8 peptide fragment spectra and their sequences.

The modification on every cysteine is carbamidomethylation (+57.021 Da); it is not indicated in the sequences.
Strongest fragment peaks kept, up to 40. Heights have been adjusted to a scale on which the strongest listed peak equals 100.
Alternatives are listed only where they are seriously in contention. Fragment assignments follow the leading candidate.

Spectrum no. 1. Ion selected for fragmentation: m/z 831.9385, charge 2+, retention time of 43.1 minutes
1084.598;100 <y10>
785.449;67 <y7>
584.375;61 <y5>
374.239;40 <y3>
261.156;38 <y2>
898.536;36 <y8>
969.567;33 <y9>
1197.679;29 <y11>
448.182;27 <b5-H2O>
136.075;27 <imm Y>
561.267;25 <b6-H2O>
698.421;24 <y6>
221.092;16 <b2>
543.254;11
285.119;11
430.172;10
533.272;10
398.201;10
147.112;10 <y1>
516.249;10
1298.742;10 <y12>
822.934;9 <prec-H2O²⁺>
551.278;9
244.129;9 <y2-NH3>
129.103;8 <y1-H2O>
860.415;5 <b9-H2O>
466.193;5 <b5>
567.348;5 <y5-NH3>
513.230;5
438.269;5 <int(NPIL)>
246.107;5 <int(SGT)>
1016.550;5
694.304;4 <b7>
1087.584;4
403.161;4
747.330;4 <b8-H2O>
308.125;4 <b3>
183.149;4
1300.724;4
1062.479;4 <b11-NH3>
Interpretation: YGSGTIDALSNPILNK (prob. 99%)
Mods: none

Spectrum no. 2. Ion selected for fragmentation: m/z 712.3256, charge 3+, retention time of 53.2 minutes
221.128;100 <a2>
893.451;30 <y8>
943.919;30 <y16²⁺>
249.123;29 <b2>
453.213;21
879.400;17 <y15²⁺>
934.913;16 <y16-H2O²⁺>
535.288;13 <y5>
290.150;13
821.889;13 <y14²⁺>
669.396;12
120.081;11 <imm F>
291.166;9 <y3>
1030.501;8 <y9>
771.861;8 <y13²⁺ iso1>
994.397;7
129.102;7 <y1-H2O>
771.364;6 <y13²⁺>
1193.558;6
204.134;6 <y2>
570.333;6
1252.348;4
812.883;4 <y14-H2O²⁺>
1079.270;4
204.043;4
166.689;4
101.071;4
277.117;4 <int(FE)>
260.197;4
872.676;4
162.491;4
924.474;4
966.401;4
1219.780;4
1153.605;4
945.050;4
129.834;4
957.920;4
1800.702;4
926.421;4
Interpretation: TFEDTSNFYHPNFPFSGK (prob. 99%)
Mods: none

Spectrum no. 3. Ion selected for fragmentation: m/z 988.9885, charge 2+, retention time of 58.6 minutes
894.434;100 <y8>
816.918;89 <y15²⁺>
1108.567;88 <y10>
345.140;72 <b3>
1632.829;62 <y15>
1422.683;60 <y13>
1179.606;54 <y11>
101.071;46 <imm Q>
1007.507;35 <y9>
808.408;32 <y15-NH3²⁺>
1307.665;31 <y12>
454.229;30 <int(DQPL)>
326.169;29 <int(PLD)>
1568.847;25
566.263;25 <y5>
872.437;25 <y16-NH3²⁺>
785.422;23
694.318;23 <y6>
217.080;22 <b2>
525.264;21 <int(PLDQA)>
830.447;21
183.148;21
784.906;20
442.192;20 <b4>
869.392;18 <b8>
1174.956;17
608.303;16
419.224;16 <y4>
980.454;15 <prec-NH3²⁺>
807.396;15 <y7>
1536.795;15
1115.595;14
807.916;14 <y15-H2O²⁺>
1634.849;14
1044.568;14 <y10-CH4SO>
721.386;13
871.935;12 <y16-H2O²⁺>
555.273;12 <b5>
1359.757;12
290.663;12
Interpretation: TDQPLDQATISLQM(+15.99)GTNK (prob. 99%)
Mods: oxidation on M14

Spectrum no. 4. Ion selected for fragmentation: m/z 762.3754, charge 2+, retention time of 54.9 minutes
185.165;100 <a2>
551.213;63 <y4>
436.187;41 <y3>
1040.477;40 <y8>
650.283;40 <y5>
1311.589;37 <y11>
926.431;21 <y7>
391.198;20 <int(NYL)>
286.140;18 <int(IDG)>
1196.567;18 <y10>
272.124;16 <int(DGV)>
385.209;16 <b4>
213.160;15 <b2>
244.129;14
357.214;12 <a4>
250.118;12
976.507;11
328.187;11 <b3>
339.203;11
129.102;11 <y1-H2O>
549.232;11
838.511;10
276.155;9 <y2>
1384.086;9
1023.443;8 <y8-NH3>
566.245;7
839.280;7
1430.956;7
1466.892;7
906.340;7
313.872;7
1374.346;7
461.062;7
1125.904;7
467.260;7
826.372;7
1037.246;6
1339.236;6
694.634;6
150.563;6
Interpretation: VIDGVNYLVDCEK (prob. 99%)
Mods: only the fixed ones

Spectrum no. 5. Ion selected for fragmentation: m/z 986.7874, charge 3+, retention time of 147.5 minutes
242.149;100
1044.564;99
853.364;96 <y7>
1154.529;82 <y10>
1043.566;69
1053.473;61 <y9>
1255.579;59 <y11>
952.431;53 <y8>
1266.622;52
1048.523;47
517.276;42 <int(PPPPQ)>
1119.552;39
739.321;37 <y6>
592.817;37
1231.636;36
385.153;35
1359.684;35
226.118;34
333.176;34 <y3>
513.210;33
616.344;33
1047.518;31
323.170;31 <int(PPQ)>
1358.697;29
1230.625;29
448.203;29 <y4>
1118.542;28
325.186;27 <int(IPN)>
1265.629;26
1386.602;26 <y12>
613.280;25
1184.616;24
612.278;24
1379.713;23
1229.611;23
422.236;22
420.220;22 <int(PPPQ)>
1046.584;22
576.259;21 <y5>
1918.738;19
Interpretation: (-17.03)-QFCPPPPQIPNAQNMTTTVNYQDGEK (prob. 90%)
Mods: cyclisation to pyroglutamate on the N-terminus

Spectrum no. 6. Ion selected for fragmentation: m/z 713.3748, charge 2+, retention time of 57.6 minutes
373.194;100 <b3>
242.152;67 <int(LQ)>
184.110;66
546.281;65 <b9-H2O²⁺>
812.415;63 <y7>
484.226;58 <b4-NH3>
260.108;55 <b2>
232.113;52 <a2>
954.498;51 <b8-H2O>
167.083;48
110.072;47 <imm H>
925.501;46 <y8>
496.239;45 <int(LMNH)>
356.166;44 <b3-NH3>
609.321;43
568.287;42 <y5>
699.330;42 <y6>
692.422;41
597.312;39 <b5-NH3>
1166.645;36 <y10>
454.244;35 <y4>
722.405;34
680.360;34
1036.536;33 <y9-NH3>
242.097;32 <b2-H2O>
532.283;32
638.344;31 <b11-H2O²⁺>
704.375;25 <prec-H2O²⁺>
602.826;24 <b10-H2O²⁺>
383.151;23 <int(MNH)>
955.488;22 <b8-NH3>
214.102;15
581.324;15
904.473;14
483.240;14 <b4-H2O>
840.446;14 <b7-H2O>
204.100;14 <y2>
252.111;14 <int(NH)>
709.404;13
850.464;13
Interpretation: QMLQLLMNHLAN (prob. 99%)
Mods: none

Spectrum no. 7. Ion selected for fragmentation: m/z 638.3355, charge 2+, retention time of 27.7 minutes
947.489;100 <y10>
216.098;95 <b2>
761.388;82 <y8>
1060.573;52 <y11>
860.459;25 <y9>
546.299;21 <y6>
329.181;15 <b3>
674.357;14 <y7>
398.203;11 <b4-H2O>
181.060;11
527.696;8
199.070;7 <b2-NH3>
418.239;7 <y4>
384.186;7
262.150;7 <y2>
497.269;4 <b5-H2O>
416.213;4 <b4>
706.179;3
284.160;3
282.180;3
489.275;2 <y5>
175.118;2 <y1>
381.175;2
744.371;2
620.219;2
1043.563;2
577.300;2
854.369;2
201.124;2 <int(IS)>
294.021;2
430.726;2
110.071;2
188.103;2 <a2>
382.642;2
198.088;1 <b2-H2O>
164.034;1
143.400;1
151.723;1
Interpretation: SQISVSQGAGVSR (prob. 99%)
Mods: none

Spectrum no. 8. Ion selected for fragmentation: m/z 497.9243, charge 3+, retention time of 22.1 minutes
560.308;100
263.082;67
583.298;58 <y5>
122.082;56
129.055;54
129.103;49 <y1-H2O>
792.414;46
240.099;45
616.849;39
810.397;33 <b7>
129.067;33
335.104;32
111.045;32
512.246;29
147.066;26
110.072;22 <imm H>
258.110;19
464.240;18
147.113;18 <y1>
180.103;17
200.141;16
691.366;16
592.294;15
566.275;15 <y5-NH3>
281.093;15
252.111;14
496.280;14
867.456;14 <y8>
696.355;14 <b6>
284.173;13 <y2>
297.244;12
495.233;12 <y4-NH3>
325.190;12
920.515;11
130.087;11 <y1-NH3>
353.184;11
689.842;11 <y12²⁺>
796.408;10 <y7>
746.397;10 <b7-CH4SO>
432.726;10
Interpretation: LM(+15.99)NHLANVANNHK (prob. 99%)
Mods: oxidation on M2

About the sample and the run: Species sampled: Homo sapiens. Fragmentation = HCD.